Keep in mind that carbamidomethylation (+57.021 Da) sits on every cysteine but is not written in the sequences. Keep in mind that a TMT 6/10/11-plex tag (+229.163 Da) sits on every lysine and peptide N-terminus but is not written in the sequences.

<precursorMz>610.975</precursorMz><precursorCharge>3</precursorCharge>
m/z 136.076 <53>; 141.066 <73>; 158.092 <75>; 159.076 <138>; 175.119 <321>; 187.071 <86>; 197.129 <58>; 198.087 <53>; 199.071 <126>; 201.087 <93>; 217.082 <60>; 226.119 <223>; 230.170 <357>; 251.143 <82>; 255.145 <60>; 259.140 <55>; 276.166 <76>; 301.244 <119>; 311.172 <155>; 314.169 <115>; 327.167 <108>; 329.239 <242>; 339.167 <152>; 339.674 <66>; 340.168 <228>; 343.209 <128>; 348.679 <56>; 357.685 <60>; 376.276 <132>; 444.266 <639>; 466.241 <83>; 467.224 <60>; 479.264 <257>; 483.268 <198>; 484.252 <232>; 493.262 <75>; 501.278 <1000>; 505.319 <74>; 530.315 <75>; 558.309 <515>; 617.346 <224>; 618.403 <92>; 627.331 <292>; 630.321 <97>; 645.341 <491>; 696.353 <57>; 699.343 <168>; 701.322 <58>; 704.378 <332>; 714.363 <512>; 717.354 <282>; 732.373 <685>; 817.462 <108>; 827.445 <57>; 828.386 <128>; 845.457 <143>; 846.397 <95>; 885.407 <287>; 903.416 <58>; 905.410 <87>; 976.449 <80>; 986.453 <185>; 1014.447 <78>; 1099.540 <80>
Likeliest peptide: VDNSSLT(-18.01)GESEPQTR
How sure: 0.80
Interpreted peaks:
mz,ion
141.066,internal T(-18.01)G
158.092,y1-NH3
159.076,internal GE-CO
175.119,y1
187.071,internal GE
197.129,internal LT(-18.01)
199.071,internal ES-H2O
217.082,internal ES
226.119,internal PQ
230.170,whole tag
251.143,y4++
259.140,y2-NH3
276.166,y2
301.244,a1
327.167,internal PQT
329.239,b1
444.266,b2
483.268,y4-H2O
484.252,y4-NH3
501.278,y4
530.315,a3
558.309,b3
617.346,a4
627.331,b4-H2O
630.321,y5
645.341,b4
699.343,y6-H2O
704.378,a5
714.363,b5-H2O
717.354,y6
732.373,b5
817.462,a6
827.445,b6-H2O
828.386,y7-H2O
845.457,b6
846.397,y7
885.407,y8-H2O
903.416,y8
986.453,y9
1099.540,y10

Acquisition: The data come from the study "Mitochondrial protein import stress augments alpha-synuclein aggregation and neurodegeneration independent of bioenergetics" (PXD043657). organism=Mus musculus. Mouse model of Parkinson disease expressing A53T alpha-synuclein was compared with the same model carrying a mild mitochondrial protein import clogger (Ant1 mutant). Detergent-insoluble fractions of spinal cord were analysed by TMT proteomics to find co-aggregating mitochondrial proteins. The protease used was trypsin. MS/MS acquired on Orbitrap Fusion Lumos.